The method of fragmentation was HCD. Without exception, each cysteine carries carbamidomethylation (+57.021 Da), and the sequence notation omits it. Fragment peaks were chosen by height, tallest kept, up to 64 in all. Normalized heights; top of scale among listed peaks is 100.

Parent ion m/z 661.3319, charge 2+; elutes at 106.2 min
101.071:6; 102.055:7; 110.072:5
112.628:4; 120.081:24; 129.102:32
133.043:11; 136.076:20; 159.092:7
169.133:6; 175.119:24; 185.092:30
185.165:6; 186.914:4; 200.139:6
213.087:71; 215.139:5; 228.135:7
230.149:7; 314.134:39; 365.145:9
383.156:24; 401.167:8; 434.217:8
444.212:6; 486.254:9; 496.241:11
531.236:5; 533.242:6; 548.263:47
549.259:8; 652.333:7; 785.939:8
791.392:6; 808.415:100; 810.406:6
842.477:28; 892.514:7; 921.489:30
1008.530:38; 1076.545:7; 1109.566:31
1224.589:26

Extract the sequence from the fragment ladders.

The precursor sits at m/z 661.3319 with charge 2+, so the neutral mass is 1320.649 Da.

Take water plus a proton (19.018) as the start and read the y series from the C-terminus:
y1 175.119: +156.101 = R
y3 434.217: +259.098 = a gap that may be C(+57.02) + V, or M + Q (this step gives no order)
y4 548.263: +114.046 = N
y6 808.415: +260.152 = a gap that may be F + L/I (this step gives no order)
y7 921.489: +113.074 = L/I
y8 1008.530: +87.041 = S
y9 1109.566: +101.036 = T
y10 1224.589: +115.023 = D
From the final y ion to the full peptide (MH+): 97.07 = P

With a proton (1.007) as the starting point, the b ladder from the N-terminus reads:
b2 213.087: +212.080 = a gap that may be D + P (this step gives no order)
b3 314.134: +101.047 = T
b4 401.167: +87.033 = S

Reading, N- to C-terminus: PDTSL[gap 260.152]N[gap 259.098]R (unresolved stretches are given as masses). Read L as L or I.

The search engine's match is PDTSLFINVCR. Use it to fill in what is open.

The gap of 260.152 is FI, calculated 260.152.
The gap of 259.098 is VC(cam), calculated 259.099.
Whole peptide: calculated 1320.650 Da, measured 1320.649.

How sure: 99%
Annotated peaks:
y1+ 175.119
y3+ 434.217
y4+ 548.263
y6+ 808.415
y7+ 921.489
y8+ 1008.530
y9+ 1109.566
y10+ 1224.589
b2+ 213.087
b3+ 314.134
b4+ 401.167
y4-NH3+ 531.236
y6-NH3+ 791.392
b4-H2O+ 383.156
b5-H2O+ 496.241
a2+ 185.092
precursor-H2O++ 652.333
int(IN-CO) 200.139
int(IN) 228.135
Imm-F 120.081
Imm-C(cam) 133.043